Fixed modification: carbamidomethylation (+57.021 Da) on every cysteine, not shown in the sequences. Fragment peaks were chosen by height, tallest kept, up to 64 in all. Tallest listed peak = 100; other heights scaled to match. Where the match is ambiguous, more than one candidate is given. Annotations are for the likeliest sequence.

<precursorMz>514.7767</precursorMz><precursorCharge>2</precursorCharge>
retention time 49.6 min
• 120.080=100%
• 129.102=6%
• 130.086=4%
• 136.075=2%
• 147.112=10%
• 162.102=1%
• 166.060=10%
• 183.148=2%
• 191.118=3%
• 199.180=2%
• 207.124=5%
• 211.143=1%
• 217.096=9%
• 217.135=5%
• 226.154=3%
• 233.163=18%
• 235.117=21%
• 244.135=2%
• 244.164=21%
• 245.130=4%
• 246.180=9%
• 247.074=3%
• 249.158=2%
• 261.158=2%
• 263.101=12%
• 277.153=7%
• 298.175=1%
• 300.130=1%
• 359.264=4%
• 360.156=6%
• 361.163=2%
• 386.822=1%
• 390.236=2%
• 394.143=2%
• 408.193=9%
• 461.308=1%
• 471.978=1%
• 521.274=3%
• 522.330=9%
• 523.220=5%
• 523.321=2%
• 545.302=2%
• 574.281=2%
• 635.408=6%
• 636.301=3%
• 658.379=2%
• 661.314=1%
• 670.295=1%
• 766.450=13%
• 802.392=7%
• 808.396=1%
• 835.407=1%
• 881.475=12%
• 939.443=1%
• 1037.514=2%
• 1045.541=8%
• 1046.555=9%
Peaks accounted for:
imm. F	120.080
y1-18	129.102
y1-17	130.086
imm. Y	136.075
y1	147.112
internal-MI-28	217.135
internal-MI	245.130
y2	246.180
internal-DM	247.074
internal-IY-28	249.158
b2	263.101
internal-IY	277.153
y3	359.264
internal-DMI	360.156
internal-IYI	390.236
b3	394.143
internal-MIY	408.193
internal-MIYI	521.274
y4	522.330
internal-DMIY	523.220
y5	635.408
b5	670.295
y6	766.450
y7	881.475
Top candidate: FDMIYIVK - near certain, 99%
Mods: none
Formula: C50H77N9O12S
Calculated monoisotopic mass: 1027.5412 Da
Explained intensity: 61%
Backbone bonds with an ion: 7 of 7
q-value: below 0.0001
Source protein: DNA replication licensing factor mcm-5 (mcm-5, Q21902)
Protein positions: 513-520
Measured neutral mass: 1027.539 Da
Residues the ladder does not order: none

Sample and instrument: Species: Caenorhabditis elegans. Embryo extracts incubated with GFP-Trap beads, washed, boiled in SDS buffer, SDS-PAGE and in-gel digestion; nanoLC (C18, 73-min gradient) on Orbitrap Exploris 480 with FAIMS Pro (CV -45/-65), DDA, label-free quantification. Experimental condition: material: embryos; treatment: heat stress (26 °C); extract: GFP-Trap immunoprecipitation. Protease: trypsin. The peptide ions were fragmented by HCD; the mass spectrometer was Orbitrap Exploris 480.